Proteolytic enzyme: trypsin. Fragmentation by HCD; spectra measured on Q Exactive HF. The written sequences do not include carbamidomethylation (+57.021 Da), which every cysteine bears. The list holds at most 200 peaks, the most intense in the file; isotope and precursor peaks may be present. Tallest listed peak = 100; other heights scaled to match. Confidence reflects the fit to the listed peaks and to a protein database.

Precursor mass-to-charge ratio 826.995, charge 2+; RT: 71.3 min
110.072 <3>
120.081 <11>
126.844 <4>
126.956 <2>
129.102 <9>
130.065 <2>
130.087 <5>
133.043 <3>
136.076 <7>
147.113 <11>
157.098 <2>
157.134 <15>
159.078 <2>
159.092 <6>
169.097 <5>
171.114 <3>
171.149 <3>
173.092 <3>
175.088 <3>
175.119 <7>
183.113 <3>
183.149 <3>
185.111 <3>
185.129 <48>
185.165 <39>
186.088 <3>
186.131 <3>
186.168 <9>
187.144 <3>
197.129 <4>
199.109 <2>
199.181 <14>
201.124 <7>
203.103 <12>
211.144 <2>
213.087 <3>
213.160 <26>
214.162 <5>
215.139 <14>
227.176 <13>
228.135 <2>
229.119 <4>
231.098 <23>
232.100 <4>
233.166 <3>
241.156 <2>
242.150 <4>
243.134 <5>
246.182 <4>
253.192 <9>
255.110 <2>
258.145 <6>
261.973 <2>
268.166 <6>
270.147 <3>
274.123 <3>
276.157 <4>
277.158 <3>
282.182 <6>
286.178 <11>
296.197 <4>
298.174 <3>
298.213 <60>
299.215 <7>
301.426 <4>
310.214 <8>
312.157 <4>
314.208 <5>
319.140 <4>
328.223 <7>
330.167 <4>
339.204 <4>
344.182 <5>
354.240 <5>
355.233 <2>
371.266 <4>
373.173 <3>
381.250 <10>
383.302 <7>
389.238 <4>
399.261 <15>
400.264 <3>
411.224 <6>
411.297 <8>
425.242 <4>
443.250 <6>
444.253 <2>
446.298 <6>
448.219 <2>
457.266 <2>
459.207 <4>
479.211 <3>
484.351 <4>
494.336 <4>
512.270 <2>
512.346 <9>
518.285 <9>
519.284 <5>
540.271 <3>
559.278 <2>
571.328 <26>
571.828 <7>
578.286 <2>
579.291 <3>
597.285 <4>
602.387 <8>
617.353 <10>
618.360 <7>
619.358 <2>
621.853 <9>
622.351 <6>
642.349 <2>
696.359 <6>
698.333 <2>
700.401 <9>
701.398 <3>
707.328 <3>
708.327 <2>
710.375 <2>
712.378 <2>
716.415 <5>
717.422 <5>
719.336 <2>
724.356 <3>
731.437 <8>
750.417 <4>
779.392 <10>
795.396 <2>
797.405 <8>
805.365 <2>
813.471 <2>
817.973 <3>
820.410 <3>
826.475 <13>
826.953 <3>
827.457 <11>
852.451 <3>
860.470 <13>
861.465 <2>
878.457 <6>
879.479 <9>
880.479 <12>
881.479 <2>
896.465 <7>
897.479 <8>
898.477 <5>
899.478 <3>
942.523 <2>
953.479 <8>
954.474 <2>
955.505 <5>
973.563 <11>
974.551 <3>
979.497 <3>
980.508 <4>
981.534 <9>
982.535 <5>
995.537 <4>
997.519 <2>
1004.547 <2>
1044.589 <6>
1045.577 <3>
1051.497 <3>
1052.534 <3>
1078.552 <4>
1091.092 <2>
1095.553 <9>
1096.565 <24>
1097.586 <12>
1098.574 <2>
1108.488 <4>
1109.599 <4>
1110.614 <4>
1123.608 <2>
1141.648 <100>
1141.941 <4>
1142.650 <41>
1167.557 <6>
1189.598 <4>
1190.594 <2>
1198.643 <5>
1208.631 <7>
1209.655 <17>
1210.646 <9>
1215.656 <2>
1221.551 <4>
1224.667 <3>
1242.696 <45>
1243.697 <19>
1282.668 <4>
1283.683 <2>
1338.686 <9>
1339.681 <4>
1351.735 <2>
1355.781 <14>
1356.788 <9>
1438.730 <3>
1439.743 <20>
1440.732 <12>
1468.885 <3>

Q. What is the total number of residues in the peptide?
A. A total of 16 residues.

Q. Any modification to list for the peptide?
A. No, there is none to report.

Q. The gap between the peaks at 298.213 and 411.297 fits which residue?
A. Gap of 113.084 observed, consistent with residue mass 113.084 for leucine or isoleucine (L/I).

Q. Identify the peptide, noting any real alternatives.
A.
1) ALLITPALEEGVTVVK | 0.99

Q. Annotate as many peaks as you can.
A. 147.113 y1; 246.182 y2; 446.298 y4; 602.387 y6; 731.437 y7; 860.470 y8; 973.563 y9; 1044.589 y10; 1141.648 y11; 571.328 y11^2; 1242.696 y12; 621.853 y12^2; 1355.781 y13; 185.129 b2; 298.213 b3; 411.297 b4; 512.346 b5; 129.102 y1-H2O; 130.087 y1-NH3; 328.223 y3-NH3; 494.336 b5-H2O; 157.134 a2; 383.302 a4; 484.351 a5; 258.145 internal-GVT; 270.147 internal-TPA; 282.182 internal-PAL; 399.261 internal-VTVV; 411.224 internal-PALE; 540.271 internal-PALEE; 186.131 b2 M+1; 299.215 b3 M+1; 400.264 internal-VTVV M+1; 571.828 y11^2 M+1; 622.351 y12^2 M+1; 1142.650 y11 M+1; 1243.697 y12 M+1; 1356.788 y13 M+1

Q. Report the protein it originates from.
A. Sucrase-isomaltase, intestinal (si, A0AC58HWA7), residues 1616 to 1631.